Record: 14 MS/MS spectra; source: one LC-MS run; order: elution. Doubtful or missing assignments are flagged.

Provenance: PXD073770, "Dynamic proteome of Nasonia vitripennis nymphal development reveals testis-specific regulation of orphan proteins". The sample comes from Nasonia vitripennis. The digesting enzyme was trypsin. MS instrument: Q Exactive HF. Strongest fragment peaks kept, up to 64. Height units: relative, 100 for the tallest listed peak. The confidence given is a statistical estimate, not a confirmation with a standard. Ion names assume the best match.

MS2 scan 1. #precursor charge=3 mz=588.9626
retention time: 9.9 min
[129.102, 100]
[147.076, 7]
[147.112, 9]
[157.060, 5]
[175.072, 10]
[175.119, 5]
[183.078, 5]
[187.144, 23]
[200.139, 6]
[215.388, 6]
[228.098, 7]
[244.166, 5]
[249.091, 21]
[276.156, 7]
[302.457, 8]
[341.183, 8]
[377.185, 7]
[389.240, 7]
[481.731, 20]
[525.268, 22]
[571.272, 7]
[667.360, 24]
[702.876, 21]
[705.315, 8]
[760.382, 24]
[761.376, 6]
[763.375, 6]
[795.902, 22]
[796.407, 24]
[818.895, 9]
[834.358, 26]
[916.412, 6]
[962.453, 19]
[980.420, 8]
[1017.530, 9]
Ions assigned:
175.119 y1+ +R
1017.530 y8+
667.360 y11++ +STK
702.876 y12++ +A
760.382 y13++ +D
795.902 y14++ +A
175.072 b2+ +SS
157.060 b2-H2O+
228.098 b3-H2O+
147.076 a2+
796.407 y14++ iso1
Assignment: SSADASTKDQTKEQIR (strong)

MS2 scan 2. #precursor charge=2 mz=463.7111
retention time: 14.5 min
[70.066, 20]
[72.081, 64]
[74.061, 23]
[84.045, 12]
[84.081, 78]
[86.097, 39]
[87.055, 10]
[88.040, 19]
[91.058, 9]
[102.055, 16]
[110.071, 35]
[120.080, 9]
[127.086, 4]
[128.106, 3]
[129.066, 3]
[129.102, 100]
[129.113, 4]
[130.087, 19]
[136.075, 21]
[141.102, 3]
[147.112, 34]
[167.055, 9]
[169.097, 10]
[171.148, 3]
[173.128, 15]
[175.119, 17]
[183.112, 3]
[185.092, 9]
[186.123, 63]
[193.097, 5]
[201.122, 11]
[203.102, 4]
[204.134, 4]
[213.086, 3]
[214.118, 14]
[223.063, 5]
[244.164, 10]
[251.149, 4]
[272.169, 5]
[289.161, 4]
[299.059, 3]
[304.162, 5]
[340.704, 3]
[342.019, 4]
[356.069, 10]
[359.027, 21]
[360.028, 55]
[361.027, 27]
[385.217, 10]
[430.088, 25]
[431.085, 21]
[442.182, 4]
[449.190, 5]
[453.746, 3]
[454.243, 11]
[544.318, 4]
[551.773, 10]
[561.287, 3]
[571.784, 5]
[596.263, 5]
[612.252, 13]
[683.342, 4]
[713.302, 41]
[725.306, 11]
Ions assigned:
175.119 y1+ +R
449.190 y3+ +NC(+57.02)
612.252 y4+ +Y
713.302 y5+ +T
214.118 b2+ +NV
87.055 a1+
186.123 a2+
72.081 V immonium
74.061 T immonium
129.113 R immonium
136.075 Y immonium
Assignment: NVTYNC(+57.02)R (weak)

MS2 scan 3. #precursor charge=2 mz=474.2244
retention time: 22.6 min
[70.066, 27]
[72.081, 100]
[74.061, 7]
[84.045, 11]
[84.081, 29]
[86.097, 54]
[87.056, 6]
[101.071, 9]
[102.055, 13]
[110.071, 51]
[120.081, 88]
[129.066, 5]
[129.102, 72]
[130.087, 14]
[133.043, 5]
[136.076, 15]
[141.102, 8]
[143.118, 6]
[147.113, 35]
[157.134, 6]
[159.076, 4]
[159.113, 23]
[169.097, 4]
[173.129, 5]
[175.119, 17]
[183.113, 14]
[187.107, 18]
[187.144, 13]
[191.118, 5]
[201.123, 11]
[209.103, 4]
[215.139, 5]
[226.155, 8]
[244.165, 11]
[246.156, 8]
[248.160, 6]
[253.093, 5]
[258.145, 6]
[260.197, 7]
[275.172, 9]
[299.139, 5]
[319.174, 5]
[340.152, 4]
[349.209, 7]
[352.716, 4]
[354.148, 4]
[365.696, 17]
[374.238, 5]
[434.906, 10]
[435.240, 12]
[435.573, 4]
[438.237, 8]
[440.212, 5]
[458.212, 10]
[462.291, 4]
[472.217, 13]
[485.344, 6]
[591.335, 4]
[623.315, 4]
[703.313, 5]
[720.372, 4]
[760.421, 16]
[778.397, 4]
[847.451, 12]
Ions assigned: no assignments
Assignment: unknown

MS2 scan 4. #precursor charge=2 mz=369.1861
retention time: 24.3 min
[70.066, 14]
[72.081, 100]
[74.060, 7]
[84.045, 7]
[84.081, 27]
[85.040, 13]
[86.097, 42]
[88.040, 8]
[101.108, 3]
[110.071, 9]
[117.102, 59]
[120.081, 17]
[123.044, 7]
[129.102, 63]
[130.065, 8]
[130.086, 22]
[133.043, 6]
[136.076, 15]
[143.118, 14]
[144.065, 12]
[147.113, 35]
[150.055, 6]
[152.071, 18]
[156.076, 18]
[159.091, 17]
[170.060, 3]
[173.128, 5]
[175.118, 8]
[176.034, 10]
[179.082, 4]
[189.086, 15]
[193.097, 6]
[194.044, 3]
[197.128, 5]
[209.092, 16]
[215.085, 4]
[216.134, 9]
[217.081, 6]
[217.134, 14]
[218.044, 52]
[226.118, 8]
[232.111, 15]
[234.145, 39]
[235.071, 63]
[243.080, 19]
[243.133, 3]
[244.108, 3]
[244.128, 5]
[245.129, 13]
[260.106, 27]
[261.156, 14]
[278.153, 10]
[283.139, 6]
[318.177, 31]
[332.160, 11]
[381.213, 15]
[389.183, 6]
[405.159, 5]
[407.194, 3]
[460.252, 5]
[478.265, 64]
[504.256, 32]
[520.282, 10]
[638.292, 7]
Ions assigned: no assignments
Assignment: no peptide assigned

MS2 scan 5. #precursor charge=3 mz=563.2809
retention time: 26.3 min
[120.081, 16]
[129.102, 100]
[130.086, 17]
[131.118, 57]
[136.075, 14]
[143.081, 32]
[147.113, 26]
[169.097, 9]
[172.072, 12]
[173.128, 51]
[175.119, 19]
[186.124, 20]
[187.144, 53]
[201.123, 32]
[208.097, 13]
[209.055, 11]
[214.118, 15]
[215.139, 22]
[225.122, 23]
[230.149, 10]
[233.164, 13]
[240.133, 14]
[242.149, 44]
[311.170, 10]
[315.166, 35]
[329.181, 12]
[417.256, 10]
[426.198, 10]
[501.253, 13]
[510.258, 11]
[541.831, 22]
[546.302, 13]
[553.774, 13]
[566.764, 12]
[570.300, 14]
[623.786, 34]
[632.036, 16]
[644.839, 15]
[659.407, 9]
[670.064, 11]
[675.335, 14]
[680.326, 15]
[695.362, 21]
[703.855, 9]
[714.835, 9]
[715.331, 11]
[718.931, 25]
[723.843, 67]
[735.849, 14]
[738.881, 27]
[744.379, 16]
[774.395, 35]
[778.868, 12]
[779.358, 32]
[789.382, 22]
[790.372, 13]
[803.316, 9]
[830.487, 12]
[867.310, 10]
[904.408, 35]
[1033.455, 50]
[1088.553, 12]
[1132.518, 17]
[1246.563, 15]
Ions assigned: no assignments
Assignment: unknown

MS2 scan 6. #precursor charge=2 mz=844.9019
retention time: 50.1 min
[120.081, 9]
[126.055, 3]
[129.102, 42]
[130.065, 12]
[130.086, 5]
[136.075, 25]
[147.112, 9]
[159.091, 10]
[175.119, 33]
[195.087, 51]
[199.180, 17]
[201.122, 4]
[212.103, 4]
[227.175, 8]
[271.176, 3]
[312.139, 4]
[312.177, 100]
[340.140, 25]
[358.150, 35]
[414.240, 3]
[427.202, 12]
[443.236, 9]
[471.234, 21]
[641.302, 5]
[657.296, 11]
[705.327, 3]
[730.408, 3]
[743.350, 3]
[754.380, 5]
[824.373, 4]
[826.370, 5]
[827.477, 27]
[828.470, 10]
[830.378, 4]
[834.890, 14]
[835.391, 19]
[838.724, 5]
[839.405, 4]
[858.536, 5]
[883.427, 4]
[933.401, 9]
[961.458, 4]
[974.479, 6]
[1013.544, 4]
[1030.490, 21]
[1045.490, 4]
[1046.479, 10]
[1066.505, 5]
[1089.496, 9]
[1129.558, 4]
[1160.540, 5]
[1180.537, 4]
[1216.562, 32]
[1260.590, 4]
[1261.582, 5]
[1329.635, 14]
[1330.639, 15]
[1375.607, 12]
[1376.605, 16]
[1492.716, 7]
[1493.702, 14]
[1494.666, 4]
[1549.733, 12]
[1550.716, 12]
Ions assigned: no assignments
Assignment: no reliable match

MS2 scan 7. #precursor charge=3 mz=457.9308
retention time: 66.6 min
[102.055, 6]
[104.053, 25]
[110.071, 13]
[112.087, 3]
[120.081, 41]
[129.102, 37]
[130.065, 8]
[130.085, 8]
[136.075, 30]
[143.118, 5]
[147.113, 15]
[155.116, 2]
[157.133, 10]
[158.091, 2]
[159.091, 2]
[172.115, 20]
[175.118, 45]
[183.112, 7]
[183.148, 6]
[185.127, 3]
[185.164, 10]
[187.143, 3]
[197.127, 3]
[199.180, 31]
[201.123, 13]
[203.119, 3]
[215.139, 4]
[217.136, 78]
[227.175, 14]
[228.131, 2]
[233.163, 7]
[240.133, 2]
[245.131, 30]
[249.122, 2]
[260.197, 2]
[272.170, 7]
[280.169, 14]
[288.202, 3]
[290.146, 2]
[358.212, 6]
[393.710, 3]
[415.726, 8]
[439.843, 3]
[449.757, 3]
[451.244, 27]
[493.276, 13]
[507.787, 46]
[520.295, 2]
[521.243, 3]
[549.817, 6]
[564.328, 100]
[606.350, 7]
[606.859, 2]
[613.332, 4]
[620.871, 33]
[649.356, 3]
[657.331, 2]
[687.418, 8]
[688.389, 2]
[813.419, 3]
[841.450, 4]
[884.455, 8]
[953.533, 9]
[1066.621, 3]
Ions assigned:
175.118 y1+ +R
290.146 y2+ +D
280.169 y4++ +RL
415.726 y7++ +GVD
451.244 y8++ +A
507.787 y9++ +L
564.328 y10++ +L
620.871 y11++ +L
245.131 b2+ +ML
358.212 b3+ +L
158.091 y1-NH3+
657.331 y5-NH3+
813.419 y7-NH3+
884.455 y8-NH3+
217.136 a2+
157.133 int(LA-CO)
185.127 int(LA)
199.180 int(LL-CO)
227.175 int(LL)
228.131 int(AGV)
104.053 M immonium
112.087 R-NH3 immonium
Assignment: MLLLAGVDRLDR (very strong)

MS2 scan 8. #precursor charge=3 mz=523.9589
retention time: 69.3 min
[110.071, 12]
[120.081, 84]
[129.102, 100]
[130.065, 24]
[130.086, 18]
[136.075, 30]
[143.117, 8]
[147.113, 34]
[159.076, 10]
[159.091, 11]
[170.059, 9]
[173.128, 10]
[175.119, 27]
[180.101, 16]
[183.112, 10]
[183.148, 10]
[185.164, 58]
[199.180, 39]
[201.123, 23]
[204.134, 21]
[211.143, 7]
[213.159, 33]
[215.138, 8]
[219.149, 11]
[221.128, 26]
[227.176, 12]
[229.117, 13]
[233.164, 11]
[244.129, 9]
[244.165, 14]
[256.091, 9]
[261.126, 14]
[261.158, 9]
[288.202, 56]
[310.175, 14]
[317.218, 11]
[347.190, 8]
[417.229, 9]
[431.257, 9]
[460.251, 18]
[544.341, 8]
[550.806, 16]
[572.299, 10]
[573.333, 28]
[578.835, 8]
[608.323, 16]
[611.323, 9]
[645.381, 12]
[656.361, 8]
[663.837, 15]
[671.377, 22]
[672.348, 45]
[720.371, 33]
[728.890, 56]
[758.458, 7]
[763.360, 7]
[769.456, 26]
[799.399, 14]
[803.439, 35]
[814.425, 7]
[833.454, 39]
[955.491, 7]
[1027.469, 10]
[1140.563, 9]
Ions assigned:
147.113 y1+ +K
204.134 y2+ +G
317.218 y3+ +L
578.835 y10++
671.377 y12++ +NA
728.890 y13++ +D
229.117 b2+ +ID
1140.563 b10+
129.102 y1-H2O+
130.086 y1-NH3+
720.371 y13-NH3++
201.123 a2+
Assignment: IDNALREAQEILGK (strong)

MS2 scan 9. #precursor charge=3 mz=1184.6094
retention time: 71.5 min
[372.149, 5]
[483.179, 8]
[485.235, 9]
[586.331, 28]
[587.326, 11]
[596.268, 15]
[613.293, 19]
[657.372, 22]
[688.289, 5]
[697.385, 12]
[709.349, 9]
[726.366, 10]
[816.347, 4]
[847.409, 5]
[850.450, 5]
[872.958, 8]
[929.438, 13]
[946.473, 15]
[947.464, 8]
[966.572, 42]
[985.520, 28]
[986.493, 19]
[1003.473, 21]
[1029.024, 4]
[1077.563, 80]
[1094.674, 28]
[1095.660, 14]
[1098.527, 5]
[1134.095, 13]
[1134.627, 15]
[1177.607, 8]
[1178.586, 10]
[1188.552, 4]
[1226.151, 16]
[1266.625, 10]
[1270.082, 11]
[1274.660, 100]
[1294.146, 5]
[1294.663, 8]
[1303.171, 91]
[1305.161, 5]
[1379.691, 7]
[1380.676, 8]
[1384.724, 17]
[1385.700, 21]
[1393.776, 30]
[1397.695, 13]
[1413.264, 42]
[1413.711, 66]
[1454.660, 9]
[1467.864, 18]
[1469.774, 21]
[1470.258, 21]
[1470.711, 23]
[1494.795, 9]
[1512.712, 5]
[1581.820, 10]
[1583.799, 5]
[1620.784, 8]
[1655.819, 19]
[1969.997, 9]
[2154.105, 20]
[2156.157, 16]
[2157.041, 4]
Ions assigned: no assignments
Assignment: unidentified

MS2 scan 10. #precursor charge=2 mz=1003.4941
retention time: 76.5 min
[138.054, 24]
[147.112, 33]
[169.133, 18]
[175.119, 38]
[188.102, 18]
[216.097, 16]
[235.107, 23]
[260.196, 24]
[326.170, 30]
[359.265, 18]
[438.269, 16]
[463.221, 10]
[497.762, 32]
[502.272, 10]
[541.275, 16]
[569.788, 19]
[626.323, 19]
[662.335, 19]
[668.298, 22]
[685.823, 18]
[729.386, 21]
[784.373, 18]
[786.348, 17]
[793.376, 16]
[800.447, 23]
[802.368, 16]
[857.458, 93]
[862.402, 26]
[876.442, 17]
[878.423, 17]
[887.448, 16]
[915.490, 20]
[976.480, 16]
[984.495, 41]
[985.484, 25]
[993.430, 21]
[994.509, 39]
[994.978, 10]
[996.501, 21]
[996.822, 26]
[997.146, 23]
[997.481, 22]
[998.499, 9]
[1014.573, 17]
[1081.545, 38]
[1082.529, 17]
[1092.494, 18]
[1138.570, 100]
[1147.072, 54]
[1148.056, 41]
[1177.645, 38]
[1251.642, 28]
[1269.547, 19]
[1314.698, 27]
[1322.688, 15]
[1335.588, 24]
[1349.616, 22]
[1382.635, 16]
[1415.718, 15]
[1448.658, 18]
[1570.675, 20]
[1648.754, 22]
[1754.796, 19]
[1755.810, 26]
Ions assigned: no assignments
Assignment: unidentified
Seems to contain ions of: YAVEETHYVDQIAEVLK, charge 2, m/z 1004.01; its peaks: y1+ 147.112, b2+ 235.107, y2+ 260.196, y3+ 359.265, b4+ 463.221, b8+ 993.430, b9+ 1092.494, y10+ 1177.645, y11+ 1314.698, b11+ 1335.588, b14+ 1648.754

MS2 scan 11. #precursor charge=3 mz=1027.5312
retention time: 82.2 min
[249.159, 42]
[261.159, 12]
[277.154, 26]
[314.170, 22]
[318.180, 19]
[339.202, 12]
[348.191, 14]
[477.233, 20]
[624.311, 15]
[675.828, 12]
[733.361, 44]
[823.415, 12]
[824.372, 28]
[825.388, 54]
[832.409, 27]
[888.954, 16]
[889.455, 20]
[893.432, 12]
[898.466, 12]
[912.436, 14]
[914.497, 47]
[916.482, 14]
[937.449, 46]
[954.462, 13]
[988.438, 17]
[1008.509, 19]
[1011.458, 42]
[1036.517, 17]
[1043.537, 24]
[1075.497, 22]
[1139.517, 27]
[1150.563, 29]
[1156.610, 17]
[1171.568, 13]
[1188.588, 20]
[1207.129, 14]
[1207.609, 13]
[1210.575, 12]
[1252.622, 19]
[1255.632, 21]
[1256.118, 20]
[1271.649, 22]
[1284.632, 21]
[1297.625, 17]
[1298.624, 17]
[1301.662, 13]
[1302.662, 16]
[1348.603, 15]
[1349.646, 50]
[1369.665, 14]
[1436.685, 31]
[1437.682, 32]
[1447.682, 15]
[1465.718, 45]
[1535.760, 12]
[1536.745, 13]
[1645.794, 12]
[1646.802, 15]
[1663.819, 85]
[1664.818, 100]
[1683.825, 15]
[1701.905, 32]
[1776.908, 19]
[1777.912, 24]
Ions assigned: no assignments
Assignment: unassigned
Seems to contain ions of: GKPEGM(+15.99)PFQM(+15.99)FIFVSPIQGEPMAYTSR, charge 3, m/z 1026.49; its peaks: y7+ 825.388, y9+ 1011.458, y10+ 1139.517, y12+ 1349.646, y13+ 1436.685, y14+ 1535.760

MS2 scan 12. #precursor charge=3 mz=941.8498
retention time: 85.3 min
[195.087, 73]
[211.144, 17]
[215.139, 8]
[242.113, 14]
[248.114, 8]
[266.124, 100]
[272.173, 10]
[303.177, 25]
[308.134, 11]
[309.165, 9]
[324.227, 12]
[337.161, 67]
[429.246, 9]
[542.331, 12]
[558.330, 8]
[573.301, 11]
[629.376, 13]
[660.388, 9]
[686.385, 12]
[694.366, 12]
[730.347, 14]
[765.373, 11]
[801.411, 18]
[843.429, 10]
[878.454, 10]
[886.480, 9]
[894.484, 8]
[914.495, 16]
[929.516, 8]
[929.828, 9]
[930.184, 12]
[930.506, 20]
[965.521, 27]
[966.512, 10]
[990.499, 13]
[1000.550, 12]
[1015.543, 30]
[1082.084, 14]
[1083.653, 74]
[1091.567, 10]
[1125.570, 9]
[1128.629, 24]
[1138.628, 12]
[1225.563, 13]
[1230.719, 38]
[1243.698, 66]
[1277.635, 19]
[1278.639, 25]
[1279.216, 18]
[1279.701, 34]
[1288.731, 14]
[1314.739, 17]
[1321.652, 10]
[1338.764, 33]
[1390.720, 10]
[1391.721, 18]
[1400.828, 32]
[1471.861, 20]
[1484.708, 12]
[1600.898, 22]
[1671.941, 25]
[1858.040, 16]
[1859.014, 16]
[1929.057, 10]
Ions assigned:
1083.653 y9+
542.331 y9++
1230.719 y10+ +F
1400.828 y12+ +GL
1471.861 y13+ +A
1600.898 y14+ +E
1671.941 y15+ +A
1858.040 y16+ +W
929.516 y16++
1929.057 y17+ +A
1000.550 y18++ +A
1082.084 y19++ +Y
1138.628 y20++ +L
1243.698 y22++ +PI
1279.216 y23++ +A
1314.739 y24++ +A
195.087 b2+ +GH
266.124 b3+ +A
337.161 b4+ +A
660.388 b7+ +PIL
894.484 b9+ +YA
965.521 b10+ +A
248.114 b3-H2O+
309.165 a4+
211.144 int(PI)
324.227 int(PIL)
558.330 int(PILYA)
Assignment: GHAAPILYAAWAEAGLFPTKELLNLR as its M+1 isotope (strong)

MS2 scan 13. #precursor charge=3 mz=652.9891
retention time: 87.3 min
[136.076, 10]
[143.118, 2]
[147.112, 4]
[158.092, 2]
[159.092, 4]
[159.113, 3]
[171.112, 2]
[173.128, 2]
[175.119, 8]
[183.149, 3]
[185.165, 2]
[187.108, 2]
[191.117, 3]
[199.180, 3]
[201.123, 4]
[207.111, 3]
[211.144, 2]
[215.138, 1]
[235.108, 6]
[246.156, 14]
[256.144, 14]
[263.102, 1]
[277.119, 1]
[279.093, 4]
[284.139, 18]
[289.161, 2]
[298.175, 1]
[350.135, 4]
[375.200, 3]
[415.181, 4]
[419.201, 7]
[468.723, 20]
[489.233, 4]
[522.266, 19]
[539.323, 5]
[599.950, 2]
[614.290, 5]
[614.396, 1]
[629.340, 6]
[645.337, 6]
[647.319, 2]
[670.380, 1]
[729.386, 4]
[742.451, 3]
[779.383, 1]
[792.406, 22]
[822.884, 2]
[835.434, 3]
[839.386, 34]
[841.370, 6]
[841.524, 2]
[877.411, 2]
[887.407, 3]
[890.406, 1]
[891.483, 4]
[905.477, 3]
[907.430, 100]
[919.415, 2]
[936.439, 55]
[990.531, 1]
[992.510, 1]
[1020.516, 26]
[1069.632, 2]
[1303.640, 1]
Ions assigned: no assignments
Assignment: unidentified

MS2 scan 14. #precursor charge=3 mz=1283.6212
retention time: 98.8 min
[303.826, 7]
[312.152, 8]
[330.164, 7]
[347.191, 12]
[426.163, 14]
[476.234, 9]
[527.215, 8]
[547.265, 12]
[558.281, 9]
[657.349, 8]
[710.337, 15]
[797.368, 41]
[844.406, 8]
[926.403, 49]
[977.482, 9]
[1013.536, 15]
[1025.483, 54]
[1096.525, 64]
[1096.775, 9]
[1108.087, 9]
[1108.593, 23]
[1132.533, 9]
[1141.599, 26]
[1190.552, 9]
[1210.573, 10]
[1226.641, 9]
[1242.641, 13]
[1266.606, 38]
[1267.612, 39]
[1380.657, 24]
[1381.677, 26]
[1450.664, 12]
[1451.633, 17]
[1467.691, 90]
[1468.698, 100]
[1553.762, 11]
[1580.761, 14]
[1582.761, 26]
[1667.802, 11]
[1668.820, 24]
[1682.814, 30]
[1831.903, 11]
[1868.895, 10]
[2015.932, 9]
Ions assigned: no assignments
Assignment: unknown
Seems to contain ions of: IESVEVDKLQTYFDYFDATISNGLAVESYAEAEK, charge 3, m/z 1282.28; its peaks: b3+ 330.164, y3+ 347.191, y4+ 476.234, b5+ 558.281, b6+ 657.349, y6+ 710.337, y7+ 797.368, y9+ 1025.483, y13+ 1380.657, y14+ 1467.691